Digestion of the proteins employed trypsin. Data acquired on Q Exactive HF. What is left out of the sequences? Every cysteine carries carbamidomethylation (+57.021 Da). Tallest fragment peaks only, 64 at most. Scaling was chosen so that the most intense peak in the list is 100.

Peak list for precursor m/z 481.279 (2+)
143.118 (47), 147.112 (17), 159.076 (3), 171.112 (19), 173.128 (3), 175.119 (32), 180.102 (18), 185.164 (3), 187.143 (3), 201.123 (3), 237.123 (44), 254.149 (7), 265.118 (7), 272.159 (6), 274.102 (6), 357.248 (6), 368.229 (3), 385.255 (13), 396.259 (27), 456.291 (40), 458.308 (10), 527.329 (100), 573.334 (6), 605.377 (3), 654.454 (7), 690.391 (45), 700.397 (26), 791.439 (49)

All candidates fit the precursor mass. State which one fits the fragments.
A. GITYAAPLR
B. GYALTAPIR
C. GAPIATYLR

Answer: A

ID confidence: 99%
Peaks accounted for: 527.329: y5; 791.439: y7; 143.118: a2; 690.391: y6; 237.123: int(TY-CO); 456.291: y4; 175.119: y1; 171.112: b2; 385.255: y3; 254.149: b3-H2O; 265.118: int(TY); 272.159: b3; 368.229: y3-NH3